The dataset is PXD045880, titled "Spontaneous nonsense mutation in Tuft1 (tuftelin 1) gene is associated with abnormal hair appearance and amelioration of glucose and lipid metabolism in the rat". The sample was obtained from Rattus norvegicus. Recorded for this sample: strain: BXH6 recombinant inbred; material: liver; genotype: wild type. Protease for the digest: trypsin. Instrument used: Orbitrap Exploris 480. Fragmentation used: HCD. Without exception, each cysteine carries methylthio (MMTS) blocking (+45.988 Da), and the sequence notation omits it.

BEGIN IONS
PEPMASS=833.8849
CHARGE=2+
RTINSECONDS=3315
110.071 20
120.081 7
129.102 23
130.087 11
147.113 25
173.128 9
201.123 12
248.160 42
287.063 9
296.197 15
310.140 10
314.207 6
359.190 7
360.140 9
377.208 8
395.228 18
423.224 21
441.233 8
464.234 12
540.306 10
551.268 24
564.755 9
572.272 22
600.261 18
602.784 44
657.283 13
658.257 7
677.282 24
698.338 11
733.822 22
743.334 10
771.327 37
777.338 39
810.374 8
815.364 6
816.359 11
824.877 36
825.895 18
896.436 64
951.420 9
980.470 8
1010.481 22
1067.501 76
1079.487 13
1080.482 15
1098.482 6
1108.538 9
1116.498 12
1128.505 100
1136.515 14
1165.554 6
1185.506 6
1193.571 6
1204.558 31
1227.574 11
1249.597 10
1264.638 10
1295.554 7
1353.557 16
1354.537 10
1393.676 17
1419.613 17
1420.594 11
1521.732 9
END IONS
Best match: ISLCHGNPTFSSETK [confident]
Mods: only the fixed ones
Formula: C70H111N19O24S2
Theoretical neutral mass: 1665.7491 Da
Precursor error: +3.7 ppm
Bond coverage: 12 of 14
Measured neutral mass: 1665.755 Da
Order taken from the database: P8-T9, S12-E13
Explained peaks: [(147.11, "y1 +K"), (248.16, "y2 +T"), (464.23, "y4 +SE"), (551.27, "y5 +S"), (698.34, "y6 +F"), (896.44, "y8 +PT"), (1010.48, "y9 +N"), (1067.50, "y10 +G"), (1204.56, "y11 +H"), (602.78, "y11++"), (1353.56, "y12 +C"), (677.28, "y12++"), (733.82, "y13++ +L"), (777.34, "y14++ +S"), (201.12, "b2 +IS"), (314.21, "b3 +L"), (600.26, "b5 +CH"), (657.28, "b6 +G"), (771.33, "b7 +N"), (1116.50, "b10 +PTF"), (1419.61, "b13 +SSE"), (129.10, "y1-H2O"), (130.09, "y1-NH3"), (359.19, "y3-H2O"), (296.20, "b3-H2O"), (951.42, "b9-H2O"), (1098.48, "b10-H2O"), (173.13, "a2"), (572.27, "a5"), (743.33, "a7"), (824.88, "parent-H2O++"), (287.06, "int. CH"), (110.07, "Imm-H"), (120.08, "Imm-F")]
Looks chimeric with: EPTLVPESSDTTTYK (2+), giving b4 441.23, b5 540.31, y10 1128.51, y11 1227.57